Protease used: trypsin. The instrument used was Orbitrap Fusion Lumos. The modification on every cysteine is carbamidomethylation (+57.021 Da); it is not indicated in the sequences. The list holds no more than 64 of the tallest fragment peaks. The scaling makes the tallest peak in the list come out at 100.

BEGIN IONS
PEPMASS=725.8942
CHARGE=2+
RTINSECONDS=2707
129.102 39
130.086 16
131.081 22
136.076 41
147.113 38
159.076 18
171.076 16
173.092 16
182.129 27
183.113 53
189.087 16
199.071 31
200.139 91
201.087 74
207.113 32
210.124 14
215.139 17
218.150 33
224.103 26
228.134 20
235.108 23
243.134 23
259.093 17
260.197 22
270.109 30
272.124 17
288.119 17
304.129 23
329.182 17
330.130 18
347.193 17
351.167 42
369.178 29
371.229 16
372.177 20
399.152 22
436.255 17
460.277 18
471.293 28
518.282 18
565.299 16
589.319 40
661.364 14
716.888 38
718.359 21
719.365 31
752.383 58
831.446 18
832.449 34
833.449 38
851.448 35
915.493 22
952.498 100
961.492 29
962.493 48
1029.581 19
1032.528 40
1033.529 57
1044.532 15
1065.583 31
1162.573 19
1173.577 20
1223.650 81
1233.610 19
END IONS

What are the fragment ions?
129.102 = y1-H2O; 130.086 = y1-NH3; 131.081 = internal GT-CO; 136.076 = immonium Y; 147.113 = y1; 159.076 = internal GT; 173.092 = internal AE-CO; 200.139 = a2; 201.087 = internal AE; 207.113 = internal YA-CO; 210.124 = b2-H2O; 215.139 = internal TI; 228.134 = b2; 235.108 = internal YA; 243.134 = internal EL; 259.093 = internal EE; 260.197 = y2; 330.130 = internal AEE; 369.178 = b4-NH3; 371.229 = y3-H2O; 372.177 = internal EEL; 518.282 = y4; 589.319 = y5; 716.888 = p-H2O 2+; 752.383 = y6; 851.448 = y7; 915.493 = b9-H2O; 952.498 = y8; 1044.532 = b10-H2O; 1065.583 = y9; 1173.577 = b11-H2O; 1223.650 = y11

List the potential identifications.
QVGTITVYAEELK (99%)

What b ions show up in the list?
b2.

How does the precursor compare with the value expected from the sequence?
By calculation the m/z is 725.8930, which means an error of +1.6 ppm.

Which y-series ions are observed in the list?
y1, y2, y4, y5, y6, y7, y8, y9 and y11.